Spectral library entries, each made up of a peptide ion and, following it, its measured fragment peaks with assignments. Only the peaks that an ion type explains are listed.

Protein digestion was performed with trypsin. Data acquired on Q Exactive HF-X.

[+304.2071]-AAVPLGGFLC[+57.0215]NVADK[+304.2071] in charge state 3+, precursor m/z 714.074
120.081	39	imm. F
275.081	8	internal C[+57.0215]N
305.215	8	whole tag
325.186	8	internal PLGG
374.149	6	internal C[+57.0215]NV
376.252	8	b1
447.289	27	b2
451.320	33	y1
546.357	100	b3
566.348	19	y2
637.384	55	y3
756.496	8	b5
870.539	59	b7
1017.604	18	b8
1130.700	6	b9
P(correct): 99%

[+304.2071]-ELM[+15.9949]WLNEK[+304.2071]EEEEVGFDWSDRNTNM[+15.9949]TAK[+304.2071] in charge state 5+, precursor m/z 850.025
159.092	64	imm. W
244.093	6	internal NE
305.214	18	whole tag
388.135	8	internal EEE
434.258	12	b1
451.321	48	y1
522.358	26	y2
547.343	24	b2
623.405	30	y3
676.395	10	internal NEK[+304.2071]
691.396	6	internal EK[+304.2071]E
694.377	100	b3
805.442	8	internal NEK[+304.2071]E
879.925	13	y12^2
880.454	42	b4
899.491	17	b9^2
973.466	7	y14-NH3^2
993.541	11	b5
1236.628	15	b7
1457.731	23	y10
1643.816	27	y11
1668.930	31	b8
1694.843	13	y12-CH4SO
1898.934	48	y14-CH4SO
1905.915	23	y13
1962.933	68	y14
2185.103	44	b12
P(correct): 99%

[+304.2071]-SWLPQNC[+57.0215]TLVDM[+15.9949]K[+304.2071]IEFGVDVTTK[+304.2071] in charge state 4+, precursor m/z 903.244
120.081	4	imm. F
226.118	7	internal PQ
305.214	7	whole tag
340.162	10	internal PQN
392.245	4	b1
451.319	21	y1
500.194	4	internal PQNC[+57.0215]
552.368	19	y2
578.328	17	b2
653.417	39	y3
691.410	100	b3
695.374	7	internal DM[+15.9949]K[+304.2071]
752.483	10	y4
867.509	13	y5
916.523	13	b5
1054.076	5	y13^2
1099.586	5	b13^2
1170.672	5	y8
P(correct): 99%

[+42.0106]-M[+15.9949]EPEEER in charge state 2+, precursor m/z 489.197
158.092	8	y1-NH3
162.058	9	a1
175.119	53	y1
190.053	66	b1
199.107	7	internal EP-CO
209.092	9	internal EP-H2O
227.102	15	internal EP
241.082	5	internal EE-H2O
255.097	16	b2-CH4SO
259.092	5	internal EE
287.135	3	y2-NH3
304.161	32	y2
330.153	10	y5^2
338.135	6	internal EPE-H2O
356.146	5	internal EPE
415.194	4	y3-H2O
433.204	19	y3
457.197	3	parent-CH4SO^2
485.189	3	internal EPEE
544.236	10	y4-H2O
562.247	19	y4
610.236	2	b5-CH4SO
641.289	3	y5-H2O
642.271	6	y5-NH3
659.300	100	y5
770.332	23	y6-H2O
788.342	42	y6
P(correct): 99%

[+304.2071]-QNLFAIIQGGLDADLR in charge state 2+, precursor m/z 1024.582
120.081	8	imm. F
158.093	3	y1-NH3
175.119	17	y1
271.177	2	y2-NH3
288.203	82	y2
305.215	11	whole tag
405.278	3	a1
433.273	16	b1
446.242	2	internal NLFA
474.268	29	y4
547.316	16	b2
632.406	10	a3
660.401	20	b3
779.474	3	a4
807.468	18	b4
816.422	10	y8
878.508	24	b5
944.480	7	y9
991.587	20	b6
1057.564	17	y10
1104.673	7	b7
1170.649	8	y11
1241.686	13	y12
1388.753	17	y13
1574.879	4	b12
1615.886	15	y15
2048.149	100	parent
P(correct): 99%